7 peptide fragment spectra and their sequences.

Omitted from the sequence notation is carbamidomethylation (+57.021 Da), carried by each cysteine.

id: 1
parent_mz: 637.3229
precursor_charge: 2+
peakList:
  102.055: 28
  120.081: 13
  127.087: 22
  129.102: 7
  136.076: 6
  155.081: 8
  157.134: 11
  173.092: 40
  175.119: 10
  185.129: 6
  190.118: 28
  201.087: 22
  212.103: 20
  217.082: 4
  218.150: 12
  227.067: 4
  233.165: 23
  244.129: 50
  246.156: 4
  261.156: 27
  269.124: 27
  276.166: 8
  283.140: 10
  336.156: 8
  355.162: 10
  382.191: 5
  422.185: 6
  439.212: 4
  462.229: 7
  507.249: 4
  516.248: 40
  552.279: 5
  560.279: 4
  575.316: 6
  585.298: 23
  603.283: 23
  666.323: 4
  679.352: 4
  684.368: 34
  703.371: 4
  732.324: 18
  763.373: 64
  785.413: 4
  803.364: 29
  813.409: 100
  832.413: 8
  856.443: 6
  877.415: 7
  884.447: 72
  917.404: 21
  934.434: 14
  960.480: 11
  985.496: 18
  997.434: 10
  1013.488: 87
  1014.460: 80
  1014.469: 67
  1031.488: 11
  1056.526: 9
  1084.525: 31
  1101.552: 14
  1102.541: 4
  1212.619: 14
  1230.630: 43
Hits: {"ALEQEQLSEAR": "90%"}
Formula: C52H88N16O21 | Mass error: +0.2 ppm | Cleavages seen: 8 of 10 | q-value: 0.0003
Fragment ions:
| m/z | ion |
|---|---|
| 175.119 | y1 |
| 246.156 | y2 |
| 462.229 | y4 |
| 575.316 | y5 |
| 703.371 | y6 |
| 832.413 | y7 |
| 960.480 | y8 |
| 185.129 | b2 |
| 157.134 | a2 |
| 102.055 | imm(E) |

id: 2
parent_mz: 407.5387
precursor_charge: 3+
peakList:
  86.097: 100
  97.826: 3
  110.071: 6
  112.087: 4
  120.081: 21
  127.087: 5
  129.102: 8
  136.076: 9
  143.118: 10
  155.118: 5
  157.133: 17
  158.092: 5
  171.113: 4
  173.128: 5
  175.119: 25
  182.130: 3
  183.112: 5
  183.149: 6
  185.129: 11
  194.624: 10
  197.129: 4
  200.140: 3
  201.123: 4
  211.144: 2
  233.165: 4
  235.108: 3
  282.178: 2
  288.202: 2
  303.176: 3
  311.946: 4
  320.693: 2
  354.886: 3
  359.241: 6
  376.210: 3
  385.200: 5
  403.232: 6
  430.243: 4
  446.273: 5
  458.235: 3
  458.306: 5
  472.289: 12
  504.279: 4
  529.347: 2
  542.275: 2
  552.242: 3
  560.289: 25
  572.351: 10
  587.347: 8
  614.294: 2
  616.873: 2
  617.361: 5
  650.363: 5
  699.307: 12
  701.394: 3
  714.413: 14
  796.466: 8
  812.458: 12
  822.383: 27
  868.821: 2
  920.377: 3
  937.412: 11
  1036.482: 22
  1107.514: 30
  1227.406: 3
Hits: {"IAVDFDGDGRR": "99%"}
Formula: C51H81N17O18 | Mass error: -0.2 ppm | Cleavages seen: 7 of 10 | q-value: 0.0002
Fragment ions:
| m/z | ion |
|---|---|
| 175.119 | y1 |
| 194.624 | y3++ |
| 560.289 | y5 |
| 822.383 | y7 |
| 937.412 | y8 |
| 1036.482 | y9 |
| 1107.514 | y10 |
| 185.129 | b2 |
| 158.092 | y1-NH3 |
| 542.275 | y5-H2O |
| 920.377 | y8-NH3 |
| 157.133 | a2 |
| 143.118 | int(AV-CO) |
| 171.113 | int(AV) |
| 86.097 | imm(L/I) |
| 112.087 | imm(R-NH3) |
| 120.081 | imm(F) |

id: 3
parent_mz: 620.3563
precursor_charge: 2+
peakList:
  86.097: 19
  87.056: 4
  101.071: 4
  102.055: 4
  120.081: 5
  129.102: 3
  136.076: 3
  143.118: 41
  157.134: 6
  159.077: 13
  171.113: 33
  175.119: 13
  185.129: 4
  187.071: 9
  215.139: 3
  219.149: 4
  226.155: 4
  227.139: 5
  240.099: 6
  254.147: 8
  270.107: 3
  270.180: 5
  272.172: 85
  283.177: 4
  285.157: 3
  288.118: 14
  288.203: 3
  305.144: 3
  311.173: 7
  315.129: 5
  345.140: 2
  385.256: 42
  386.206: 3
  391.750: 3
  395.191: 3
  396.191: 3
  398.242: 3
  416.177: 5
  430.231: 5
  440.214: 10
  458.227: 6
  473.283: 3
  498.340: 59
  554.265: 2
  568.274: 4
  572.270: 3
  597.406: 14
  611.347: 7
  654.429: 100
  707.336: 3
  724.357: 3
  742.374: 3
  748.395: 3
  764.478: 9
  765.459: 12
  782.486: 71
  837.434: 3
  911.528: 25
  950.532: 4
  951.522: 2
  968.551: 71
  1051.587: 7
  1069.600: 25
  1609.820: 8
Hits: {"GLTGEQGVIIPR": "99%"}
Formula: C54H94N16O17 | Mass error: -0.2 ppm | Cleavages seen: 9 of 11 | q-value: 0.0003
Fragment ions:
| m/z | ion |
|---|---|
| 175.119 | y1 |
| 272.172 | y2 |
| 385.256 | y3 |
| 498.340 | y4 |
| 597.406 | y5 |
| 654.429 | y6 |
| 782.486 | y7 |
| 391.750 | y7++ |
| 911.528 | y8 |
| 1069.600 | y10 |
| 171.113 | b2 |
| 458.227 | b5 |
| 742.374 | b8 |
| 765.459 | y7-NH3 |
| 1051.587 | y10-H2O |
| 254.147 | b3-H2O |
| 311.173 | b4-H2O |
| 440.214 | b5-H2O |
| 568.274 | b6-H2O |
| 724.357 | b8-H2O |
| 950.532 | b10-H2O |
| 951.522 | b10-NH3 |
| 143.118 | a2 |
| 430.231 | a5 |
| 611.347 | precursor-H2O++ |
| 159.077 | int(TG) |
| 187.071 | int(GE) |
| 215.139 | int(LT) |
| 270.107 | int(TGE-H2O) |
| 270.180 | int(GVI) |
| 285.157 | int(QGV) |
| 288.118 | int(TGE) |
| 315.129 | int(GEQ) |
| 398.242 | int(QGVI) |
| 416.177 | int(TGEQ) |
| 86.097 | imm(L/I) |
| 101.071 | imm(Q) |
| 102.055 | imm(E) |

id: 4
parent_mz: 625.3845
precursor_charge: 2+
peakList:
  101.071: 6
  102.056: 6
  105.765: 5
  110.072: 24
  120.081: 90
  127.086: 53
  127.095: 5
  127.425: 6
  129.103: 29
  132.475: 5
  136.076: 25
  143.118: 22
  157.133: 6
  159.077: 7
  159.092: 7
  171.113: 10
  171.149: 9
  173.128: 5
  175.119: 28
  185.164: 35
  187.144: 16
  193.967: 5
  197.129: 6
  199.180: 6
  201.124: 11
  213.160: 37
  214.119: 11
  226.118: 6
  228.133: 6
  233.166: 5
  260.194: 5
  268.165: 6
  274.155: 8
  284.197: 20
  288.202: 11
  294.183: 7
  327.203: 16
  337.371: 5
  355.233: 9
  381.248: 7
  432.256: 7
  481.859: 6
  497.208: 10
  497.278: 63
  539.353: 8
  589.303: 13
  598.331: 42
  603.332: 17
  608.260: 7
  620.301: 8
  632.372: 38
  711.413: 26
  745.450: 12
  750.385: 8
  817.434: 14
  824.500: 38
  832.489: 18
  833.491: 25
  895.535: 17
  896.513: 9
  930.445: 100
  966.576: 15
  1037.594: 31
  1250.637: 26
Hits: {"LVAAALITPPQR": "99%"}
Formula: C57H100N16O15 | Mass error: -0.8 ppm | Cleavages seen: 8 of 11 | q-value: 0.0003
Fragment ions:
| m/z | ion |
|---|---|
| 175.119 | y1 |
| 497.278 | y4 |
| 598.331 | y5 |
| 711.413 | y6 |
| 824.500 | y7 |
| 895.535 | y8 |
| 966.576 | y9 |
| 213.160 | b2 |
| 284.197 | b3 |
| 355.233 | b4 |
| 539.353 | b6 |
| 185.164 | a2 |
| 214.119 | int(AAA) |
| 327.203 | int(AAAL) |
| 101.071 | imm(Q) |

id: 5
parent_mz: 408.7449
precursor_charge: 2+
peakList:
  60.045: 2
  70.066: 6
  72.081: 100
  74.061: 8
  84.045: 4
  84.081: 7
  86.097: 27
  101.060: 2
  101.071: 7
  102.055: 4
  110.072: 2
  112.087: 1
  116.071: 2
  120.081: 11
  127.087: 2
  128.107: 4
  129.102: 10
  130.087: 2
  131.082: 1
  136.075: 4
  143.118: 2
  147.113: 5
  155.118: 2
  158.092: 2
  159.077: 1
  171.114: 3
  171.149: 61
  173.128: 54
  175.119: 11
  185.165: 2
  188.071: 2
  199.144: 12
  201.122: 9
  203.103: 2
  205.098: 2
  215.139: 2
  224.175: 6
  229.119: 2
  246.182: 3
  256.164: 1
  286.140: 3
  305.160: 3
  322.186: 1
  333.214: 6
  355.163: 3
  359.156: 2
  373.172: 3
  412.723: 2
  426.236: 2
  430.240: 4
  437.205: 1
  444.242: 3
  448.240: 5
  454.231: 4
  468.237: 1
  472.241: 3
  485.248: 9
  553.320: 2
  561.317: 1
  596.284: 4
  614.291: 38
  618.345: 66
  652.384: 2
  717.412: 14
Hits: {"VVGIDSVK": "99%"}
Formula: C36H65N9O12 | Mass error: -0.0 ppm | Cleavages seen: 7 of 7 | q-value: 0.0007 | Protein match: Arginine--tRNA ligase (argS, Q9HUC8)
Fragment ions:
| m/z | ion |
|---|---|
| 147.113 | y1 |
| 246.182 | y2 |
| 333.214 | y3 |
| 448.240 | y4 |
| 561.317 | y5 |
| 618.345 | y6 |
| 717.412 | y7 |
| 199.144 | b2 |
| 256.164 | b3 |
| 129.102 | y1-H2O |
| 130.087 | y1-NH3 |
| 171.149 | a2 |
| 143.118 | int(GI-CO) |
| 171.114 | int(GI) |
| 201.122 | int(ID-CO) |
| 229.119 | int(ID) |
| 286.140 | int(GID) |
| 373.172 | int(GIDS) |
| 60.045 | imm(S) |
| 72.081 | imm(V) |
| 84.081 | imm(K-NH3) |
| 86.097 | imm(L/I) |

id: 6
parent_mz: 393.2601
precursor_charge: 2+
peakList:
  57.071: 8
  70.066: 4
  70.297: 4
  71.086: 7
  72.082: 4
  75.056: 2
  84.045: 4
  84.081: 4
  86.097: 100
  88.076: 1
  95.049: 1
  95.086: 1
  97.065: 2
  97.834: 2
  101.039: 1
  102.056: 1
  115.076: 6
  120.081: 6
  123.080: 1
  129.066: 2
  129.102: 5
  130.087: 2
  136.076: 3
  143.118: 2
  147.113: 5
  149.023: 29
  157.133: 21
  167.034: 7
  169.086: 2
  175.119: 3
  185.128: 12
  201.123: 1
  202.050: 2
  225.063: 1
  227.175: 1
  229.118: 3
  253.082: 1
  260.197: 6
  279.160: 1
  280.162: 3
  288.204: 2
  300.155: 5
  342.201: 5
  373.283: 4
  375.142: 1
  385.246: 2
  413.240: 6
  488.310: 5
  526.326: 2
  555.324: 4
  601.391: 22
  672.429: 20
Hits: {"LAIDILK": "99%"}
Formula: C37H68N8O10 | Mass error: -0.2 ppm | Cleavages seen: 6 of 6 | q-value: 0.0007 | Protein match: tRNA 2-selenouridine synthase (selU, Q9I382)
Fragment ions:
| m/z | ion |
|---|---|
| 147.113 | y1 |
| 260.197 | y2 |
| 373.283 | y3 |
| 488.310 | y4 |
| 601.391 | y5 |
| 672.429 | y6 |
| 185.128 | b2 |
| 413.240 | b4 |
| 526.326 | b5 |
| 129.102 | y1-H2O |
| 130.087 | y1-NH3 |
| 157.133 | a2 |
| 385.246 | a4 |
| 201.123 | int(ID-CO) |
| 227.175 | int(IL) |
| 229.118 | int(ID) |
| 300.155 | int(AID) |
| 342.201 | int(IDI) |
| 84.081 | imm(K-NH3) |
| 86.097 | imm(L/I) |

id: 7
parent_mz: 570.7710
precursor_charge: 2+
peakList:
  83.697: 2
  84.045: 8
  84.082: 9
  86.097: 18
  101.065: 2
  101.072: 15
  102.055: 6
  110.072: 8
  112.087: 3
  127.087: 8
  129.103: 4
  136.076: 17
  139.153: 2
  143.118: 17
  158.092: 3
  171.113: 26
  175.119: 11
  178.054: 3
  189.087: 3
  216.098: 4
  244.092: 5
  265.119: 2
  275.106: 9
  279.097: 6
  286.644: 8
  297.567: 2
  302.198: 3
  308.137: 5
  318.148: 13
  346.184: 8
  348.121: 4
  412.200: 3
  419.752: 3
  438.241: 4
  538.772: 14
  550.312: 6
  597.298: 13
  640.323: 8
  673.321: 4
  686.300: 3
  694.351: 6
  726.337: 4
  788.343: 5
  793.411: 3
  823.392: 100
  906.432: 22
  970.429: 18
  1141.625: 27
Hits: {"AVM[Oxidation]PESTYAR": "99%"}
Formula: C48H77N13O17S | Mass error: -0.6 ppm | Cleavages seen: 5 of 9 | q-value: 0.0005
Fragment ions:
| m/z | ion |
|---|---|
| 175.119 | y1 |
| 597.298 | y5 |
| 726.337 | y6 |
| 823.392 | y7 |
| 412.200 | y7++ |
| 970.429 | y8 |
| 171.113 | b2 |
| 318.148 | b3 |
| 158.092 | y1-NH3 |
| 906.432 | y8-CH4SO |
| 143.118 | a2 |
| 538.772 | precursor-CH4SO++ |
| 189.087 | int(ST) |
| 265.119 | int(TY) |
| 84.045 | imm(E-H2O) |
| 102.055 | imm(E) |
| 112.087 | imm(R-NH3) |
| 136.076 | imm(Y) |

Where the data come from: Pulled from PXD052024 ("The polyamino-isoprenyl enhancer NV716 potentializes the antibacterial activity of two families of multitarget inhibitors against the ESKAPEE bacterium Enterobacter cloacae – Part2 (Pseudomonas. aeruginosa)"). Organism of origin: Pseudomonas aeruginosa BWHPSA046. Cleavage enzyme: trypsin. The data come from Q Exactive Plus. Fragment peaks have been charge-reduced to 1+ wherever their charge could be determined.